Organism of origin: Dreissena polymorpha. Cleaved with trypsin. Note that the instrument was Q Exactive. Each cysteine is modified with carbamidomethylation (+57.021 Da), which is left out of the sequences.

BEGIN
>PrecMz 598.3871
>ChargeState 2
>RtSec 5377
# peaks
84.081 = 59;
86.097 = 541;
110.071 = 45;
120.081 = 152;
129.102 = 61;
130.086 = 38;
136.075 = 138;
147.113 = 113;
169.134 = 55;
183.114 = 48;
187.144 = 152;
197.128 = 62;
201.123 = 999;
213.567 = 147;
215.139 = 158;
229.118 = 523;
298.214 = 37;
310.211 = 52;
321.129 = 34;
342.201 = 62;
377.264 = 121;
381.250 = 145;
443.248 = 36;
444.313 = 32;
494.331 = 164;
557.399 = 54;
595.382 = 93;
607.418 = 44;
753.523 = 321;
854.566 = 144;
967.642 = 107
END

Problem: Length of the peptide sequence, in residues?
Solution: 11 residues in total.

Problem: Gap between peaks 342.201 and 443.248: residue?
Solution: The distance between the peaks is 101.047, which fits the residue mass of threonine (T), 101.048.

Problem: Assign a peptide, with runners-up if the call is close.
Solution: DILTPVLALIK
Confidence: 0.99
Not ruled out: n/a

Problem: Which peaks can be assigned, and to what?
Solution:
mz,ion
84.081,K-NH3 immonium
86.097,L/I immonium
129.102,y1-H2O
130.086,y1-NH3
147.113,y1
169.134,int PV-CO
187.144,int LT-CO
197.128,int PV
201.123,a2
215.139,int LT
229.118,b2
310.211,int PVL
342.201,b3
377.264,y7++
381.250,int PVLA
443.248,b4
444.313,y4
494.331,int PVLAL
557.399,y5
607.418,int PVLALI
753.523,y7
854.566,y8
967.642,y9

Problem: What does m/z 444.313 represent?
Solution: The peak at m/z 444.313 is the ion y4, which here means the last 4 residues (ALIK), charge 1+.

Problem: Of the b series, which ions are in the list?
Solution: b2, b3 and b4.

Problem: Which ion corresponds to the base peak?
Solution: m/z: 201.123 | Ion: a2 | Description: the first 2 residues (DI), charge 1+, minus CO